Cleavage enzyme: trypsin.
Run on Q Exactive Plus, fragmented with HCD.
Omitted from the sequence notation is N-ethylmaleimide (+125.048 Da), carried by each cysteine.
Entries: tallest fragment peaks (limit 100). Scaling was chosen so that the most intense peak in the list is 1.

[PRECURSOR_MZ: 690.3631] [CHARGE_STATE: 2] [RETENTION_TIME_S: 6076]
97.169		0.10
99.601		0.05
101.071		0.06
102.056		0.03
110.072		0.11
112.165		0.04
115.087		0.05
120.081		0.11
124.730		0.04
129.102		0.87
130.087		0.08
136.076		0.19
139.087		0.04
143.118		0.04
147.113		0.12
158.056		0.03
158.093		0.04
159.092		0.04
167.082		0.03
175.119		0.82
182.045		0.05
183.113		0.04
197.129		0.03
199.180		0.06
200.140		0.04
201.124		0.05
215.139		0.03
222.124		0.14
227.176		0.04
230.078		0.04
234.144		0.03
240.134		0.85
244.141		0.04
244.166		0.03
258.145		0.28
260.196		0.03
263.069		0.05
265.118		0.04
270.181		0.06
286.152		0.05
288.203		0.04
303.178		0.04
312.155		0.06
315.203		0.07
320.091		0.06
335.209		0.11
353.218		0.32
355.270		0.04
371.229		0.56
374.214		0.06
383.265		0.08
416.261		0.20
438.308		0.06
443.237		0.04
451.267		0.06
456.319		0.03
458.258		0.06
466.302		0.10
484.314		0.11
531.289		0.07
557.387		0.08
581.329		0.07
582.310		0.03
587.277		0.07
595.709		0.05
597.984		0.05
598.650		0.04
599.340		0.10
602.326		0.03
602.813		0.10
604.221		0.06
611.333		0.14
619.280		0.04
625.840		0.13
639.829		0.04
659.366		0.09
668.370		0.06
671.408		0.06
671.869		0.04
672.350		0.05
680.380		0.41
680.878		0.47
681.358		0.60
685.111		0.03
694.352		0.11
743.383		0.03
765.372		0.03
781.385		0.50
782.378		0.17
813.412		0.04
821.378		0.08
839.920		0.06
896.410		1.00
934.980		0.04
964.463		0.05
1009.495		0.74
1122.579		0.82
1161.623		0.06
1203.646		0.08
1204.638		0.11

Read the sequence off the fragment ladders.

The neutral mass of the precursor (m/z 690.3631, 2+) is 1378.712 Da.

Beginning at water plus a proton (19.018), read the y ions from the C-terminus:
y1 175.119: +156.101 = R
y2 303.178: +128.059 = Q
y3 416.261: +113.083 = L/I
y4 531.289: +115.028 = D
y5 694.352: +163.063 = Y
y6 781.385: +87.033 = S
y7 896.410: +115.025 = D
y8 1009.495: +113.085 = L/I
y9 1122.579: +113.084 = L/I
From the last y ion to the intact peptide (MH+): 257.14 = a gap, perhaps E + K, or R + T

Series: b; read from: N-terminus; start: a proton (1.007):
b2 258.145: +257.138 = a gap, perhaps E + K, or R + T
b3 371.229: +113.084 = L/I
b4 484.314: +113.085 = L/I
b5 599.340: +115.026 = D
b? 964.463: +365.123 = a gap, perhaps C(+125.05) + H
From the end of the b ladder to the whole peptide (MH+, less water): 397.25 = residues not identified by this step

The steps fix <257.138>LLDSYDLQR, where a mass stands for residues that they leave open. L stands for leucine or isoleucine, which have the same mass.

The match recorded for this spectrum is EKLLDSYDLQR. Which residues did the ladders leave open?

The gap of 257.138 is EK, calculated 257.138.
The peptide's calculated mass is 1378.709 Da.

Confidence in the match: 0.99
Fragment ions: y1 175.12, y2 303.18, y3 416.26, y4 531.29, y5 694.35, y6 781.39, y7 896.41, y8 1009.50, y9 1122.58, y10++ 625.84, b2 258.15, b3 371.23, b4 484.31, b5 599.34, b8 964.46, y1-NH3 158.09, y2-NH3 286.15, b2-H2O 240.13, b3-H2O 353.22, b4-H2O 466.30, b5-H2O 581.33, b5-NH3 582.31, a1 102.06, a4 456.32, prec-H2O++ 681.36, int LL-CO 199.18, int LL 227.18, int KLL 355.27, Imm-Q 101.07, Imm-Y 136.08